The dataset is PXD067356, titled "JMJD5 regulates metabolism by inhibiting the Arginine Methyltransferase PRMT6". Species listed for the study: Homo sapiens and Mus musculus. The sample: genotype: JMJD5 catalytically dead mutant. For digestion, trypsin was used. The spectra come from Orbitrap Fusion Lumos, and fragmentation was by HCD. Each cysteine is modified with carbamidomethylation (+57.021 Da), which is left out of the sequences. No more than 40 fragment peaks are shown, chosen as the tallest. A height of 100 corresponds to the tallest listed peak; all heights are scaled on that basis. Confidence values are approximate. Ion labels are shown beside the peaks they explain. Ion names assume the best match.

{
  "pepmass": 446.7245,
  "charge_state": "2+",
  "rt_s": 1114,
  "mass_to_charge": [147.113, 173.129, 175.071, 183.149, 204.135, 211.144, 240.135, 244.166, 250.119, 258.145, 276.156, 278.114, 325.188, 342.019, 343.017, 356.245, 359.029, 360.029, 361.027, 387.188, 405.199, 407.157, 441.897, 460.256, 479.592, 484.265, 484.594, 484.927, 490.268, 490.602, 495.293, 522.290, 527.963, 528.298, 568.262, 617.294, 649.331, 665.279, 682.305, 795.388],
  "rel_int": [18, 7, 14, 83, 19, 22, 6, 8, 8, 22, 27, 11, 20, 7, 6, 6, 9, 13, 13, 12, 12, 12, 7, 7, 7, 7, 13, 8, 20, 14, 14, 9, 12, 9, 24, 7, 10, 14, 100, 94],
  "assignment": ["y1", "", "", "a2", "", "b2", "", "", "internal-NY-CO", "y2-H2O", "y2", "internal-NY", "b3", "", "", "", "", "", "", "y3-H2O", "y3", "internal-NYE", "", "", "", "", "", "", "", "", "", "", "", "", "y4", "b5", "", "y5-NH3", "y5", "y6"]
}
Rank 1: PLNYEEK, probability 90%
PTMs: none | Precursor error: +0.7 ppm | Cleavages seen: 6 of 6